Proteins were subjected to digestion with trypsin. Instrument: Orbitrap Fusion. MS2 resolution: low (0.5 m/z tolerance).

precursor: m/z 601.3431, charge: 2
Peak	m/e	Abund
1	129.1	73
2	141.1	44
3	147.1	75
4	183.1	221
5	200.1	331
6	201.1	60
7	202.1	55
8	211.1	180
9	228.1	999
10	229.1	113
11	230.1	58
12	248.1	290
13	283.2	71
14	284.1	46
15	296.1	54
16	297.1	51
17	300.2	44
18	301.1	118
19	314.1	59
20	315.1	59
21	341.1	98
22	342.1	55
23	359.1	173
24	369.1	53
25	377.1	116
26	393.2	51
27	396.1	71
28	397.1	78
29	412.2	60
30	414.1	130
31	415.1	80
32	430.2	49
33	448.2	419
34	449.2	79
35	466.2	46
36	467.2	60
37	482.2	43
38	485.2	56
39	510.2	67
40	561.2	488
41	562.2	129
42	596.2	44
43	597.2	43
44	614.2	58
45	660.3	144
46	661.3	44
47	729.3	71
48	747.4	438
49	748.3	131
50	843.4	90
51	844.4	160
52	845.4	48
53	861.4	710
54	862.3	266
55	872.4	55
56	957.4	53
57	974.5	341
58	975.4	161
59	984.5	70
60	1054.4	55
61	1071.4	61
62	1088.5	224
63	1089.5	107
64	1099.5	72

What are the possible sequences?
ININSVLAETK - very strong

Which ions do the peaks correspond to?
147.1 y1 | 248.1 y2 | 377.1 y3 | 448.2 y4 | 561.2 y5 | 660.3 y6 | 747.4 y7 | 861.4 y8 | 974.5 y9 | 1088.5 y10 | 228.1 b2 | 341.1 b3 | 129.1 y1-H2O | 359.1 y3-H2O | 430.2 y4-H2O | 729.3 y7-H2O | 843.4 y8-H2O | 844.4 y8-NH3 | 957.4 y9-NH3 | 1071.4 y10-NH3 | 211.1 b2-NH3 | 200.1 a2 | 449.2 y4 M+1 | 562.2 y5 M+1 | 661.3 y6 M+1 | 748.3 y7 M+1 | 845.4 y8-NH3 M+1 | 862.3 y8 M+1 | 975.4 y9 M+1 | 1089.5 y10 M+1